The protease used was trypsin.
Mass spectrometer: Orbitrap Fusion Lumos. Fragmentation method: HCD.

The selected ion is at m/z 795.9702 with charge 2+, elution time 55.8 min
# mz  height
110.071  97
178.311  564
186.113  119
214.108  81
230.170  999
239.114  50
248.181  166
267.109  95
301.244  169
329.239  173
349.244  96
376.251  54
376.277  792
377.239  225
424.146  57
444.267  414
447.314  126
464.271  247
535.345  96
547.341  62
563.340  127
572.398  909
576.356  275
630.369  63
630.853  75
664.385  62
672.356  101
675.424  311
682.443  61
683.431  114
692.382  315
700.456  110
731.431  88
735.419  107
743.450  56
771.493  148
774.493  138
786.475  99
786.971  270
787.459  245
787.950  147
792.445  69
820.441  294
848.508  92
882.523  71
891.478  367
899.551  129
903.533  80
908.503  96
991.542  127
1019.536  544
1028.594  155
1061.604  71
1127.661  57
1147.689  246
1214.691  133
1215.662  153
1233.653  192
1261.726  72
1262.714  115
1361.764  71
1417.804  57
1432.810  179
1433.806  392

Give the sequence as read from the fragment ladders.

In neutral form, the 2+ precursor at m/z 795.9702 has a mass of 1589.926 Da.

y series, C-terminal end first, starting from the mass of water plus a proton (19.018):
y1 376.277: +357.259 = K(+229.16)
y3 572.398: +196.121 = a gap consistent with P + V
y4 700.456: +128.058 = Q
y5 771.493: +71.037 = A
y6 899.551: +128.058 = Q
y7 1028.594: +129.043 = E
y8 1127.661: +99.067 = V
y9 1214.691: +87.030 = S
Remainder from the last y ion to MH+: 376.24 = F with the terminal +229.16

b ladder, starting at 1.007 for a proton, read from the N-terminus:
b1 377.239: +376.232 = F with the terminal +229.16
b2 464.271: +87.032 = S
b3 563.340: +99.069 = V
b4 692.382: +129.042 = E
b5 820.441: +128.059 = Q
b6 891.478: +71.037 = A
b7 1019.536: +128.058 = Q
b9 1215.662: +196.126 = a gap consistent with P + V
Interval from the last b ion to the full peptide (MH+ less H2O): 357.26 = K(+229.16)

Combined: [TMT6plex]-FSVEQAQ[196.126 Da]K[TMT6plex]. These steps give only the mass of each gap.

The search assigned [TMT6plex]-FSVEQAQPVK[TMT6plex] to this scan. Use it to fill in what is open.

196.126 Da is PV, whose residues add up to 196.121.
The peptide's calculated mass is 1589.918 Da.

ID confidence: high
Labelled peaks:
230.170 → intact tag
349.244 → a1+
376.277 → y1+
377.239 → b1+
464.271 → b2+
535.345 → a3+
563.340 → b3+
572.398 → y3+
664.385 → a4+
682.443 → y4-H2O+
683.431 → y4-NH3+
692.382 → b4+
700.456 → y4+
771.493 → y5+
787.459 → precursor-NH3++
792.445 → a5+
820.441 → b5+
882.523 → y6-NH3+
891.478 → b6+
899.551 → y6+
991.542 → a7+
1019.536 → b7+
1028.594 → y7+
1127.661 → y8+
1214.691 → y9+
1215.662 → b9+